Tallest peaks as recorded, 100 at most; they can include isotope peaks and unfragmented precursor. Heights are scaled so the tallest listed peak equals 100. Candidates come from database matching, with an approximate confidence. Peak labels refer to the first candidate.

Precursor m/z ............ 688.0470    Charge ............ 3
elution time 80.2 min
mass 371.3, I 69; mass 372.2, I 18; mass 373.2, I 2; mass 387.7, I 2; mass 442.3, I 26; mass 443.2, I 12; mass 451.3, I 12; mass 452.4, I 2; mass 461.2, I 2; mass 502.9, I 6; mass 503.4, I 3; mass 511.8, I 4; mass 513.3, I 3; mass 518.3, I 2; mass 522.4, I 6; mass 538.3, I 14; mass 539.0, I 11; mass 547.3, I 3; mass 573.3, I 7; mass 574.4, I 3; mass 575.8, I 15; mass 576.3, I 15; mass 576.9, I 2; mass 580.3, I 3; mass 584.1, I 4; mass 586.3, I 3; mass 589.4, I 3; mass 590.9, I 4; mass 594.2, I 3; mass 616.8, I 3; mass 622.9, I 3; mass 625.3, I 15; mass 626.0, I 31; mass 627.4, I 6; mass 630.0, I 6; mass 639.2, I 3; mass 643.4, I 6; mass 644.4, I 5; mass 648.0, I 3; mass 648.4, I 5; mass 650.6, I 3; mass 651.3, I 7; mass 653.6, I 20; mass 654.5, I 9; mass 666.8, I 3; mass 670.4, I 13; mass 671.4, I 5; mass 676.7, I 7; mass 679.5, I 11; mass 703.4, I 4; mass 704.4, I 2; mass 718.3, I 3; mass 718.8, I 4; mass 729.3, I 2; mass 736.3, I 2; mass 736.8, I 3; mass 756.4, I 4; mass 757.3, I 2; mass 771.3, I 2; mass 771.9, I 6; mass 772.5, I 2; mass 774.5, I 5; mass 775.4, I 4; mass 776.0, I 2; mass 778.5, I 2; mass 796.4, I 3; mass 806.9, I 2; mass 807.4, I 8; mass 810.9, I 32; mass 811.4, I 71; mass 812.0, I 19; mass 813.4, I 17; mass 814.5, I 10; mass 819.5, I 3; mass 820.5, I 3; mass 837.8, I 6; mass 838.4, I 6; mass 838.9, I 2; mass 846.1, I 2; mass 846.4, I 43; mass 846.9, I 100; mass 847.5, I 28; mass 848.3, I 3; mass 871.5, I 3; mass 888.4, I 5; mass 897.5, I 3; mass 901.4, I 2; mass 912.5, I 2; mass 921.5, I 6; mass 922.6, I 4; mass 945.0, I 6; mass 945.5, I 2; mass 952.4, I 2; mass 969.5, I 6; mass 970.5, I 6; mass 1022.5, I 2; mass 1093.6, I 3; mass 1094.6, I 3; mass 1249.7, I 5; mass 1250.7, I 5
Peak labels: 846.9 [b15^2] | 811.4 [b14^2] | 371.3 [y3] | 442.3 [y4] | 372.2 [y3 iso1] | 813.4 [y8] | 575.8 [b9^2] | 625.3 [b10^2] | 814.5 [y8 iso1] | 969.5 [y10] | 921.5 [b6] | 627.4 [y6] | 774.5 [b5] | 1249.7 [b10] | 703.4 [b4] | 922.6 [b6 iso1] | 513.3 [y5] | 1093.6 [b8] | 912.5 [y9] | 704.4 [b4 iso1]
Suggested sequence: [TMTpro]-VDAIAFTAGVGENAAPVR
Confidence in the match: almost certain
Chemical formula: C85[13C]7H149N23[15N]2O28; Monoisotopic mass: 2061.1179 Da; Mass error: +0.6 ppm; Protein's organism: Streptomyces formicae

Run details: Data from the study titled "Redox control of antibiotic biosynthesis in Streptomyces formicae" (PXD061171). The analysed material came from Streptomyces formicae. Sample conditions: material: whole-cell biomass; medium: SFM agar; time: 5 days growth. The proteins underwent trypsin digestion. Measured on Orbitrap Eclipse (CID). Fragments were measured at unit resolution, so match them within 0.5 m/z.